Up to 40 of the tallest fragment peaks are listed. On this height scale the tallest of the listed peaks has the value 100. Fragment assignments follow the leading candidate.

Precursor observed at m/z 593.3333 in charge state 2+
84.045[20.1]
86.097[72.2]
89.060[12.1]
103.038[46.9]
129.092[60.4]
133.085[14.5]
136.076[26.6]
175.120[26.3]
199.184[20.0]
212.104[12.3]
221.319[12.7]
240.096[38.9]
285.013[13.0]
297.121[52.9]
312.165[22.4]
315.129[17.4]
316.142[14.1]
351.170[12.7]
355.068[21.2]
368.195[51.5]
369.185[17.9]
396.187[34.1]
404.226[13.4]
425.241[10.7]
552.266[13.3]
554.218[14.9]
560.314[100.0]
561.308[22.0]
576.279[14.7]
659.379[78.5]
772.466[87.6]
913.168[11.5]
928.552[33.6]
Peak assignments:
84.05  E-H2O immonium
86.10  L/I immonium
175.12  y(1)+
240.10  b(2)-H2O+
297.12  b(3)-H2O+
315.13  b(3)+
396.19  b(4)-H2O+
404.23  y(4)+
560.31  y(6)+
659.38  y(7)+
772.47  y(8)+
928.55  y(10)+
Interpretation: EQGVLVGVATGR
Reliability: very strong, 99%
Runners-up: none close
Chemical formula: C50H88N16O17; Monoisotopic mass: 1184.6513 Da; Error: +0.6 ppm; Matched intensity: 56%; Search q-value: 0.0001; Species: Streptococcus pneumoniae; Stretches of unproven order: E1-Q2, G7-V8, A9-G11

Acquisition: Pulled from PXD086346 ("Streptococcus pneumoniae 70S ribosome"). The sample material stems from Streptococcus pneumoniae TIGR4. Conditions of this sample: strain: TIGR4; material: purified 70S ribosome; extract: in-gel trypsin digest, three gel slices. The sample was digested using trypsin. MS/MS acquired on Q Exactive HF.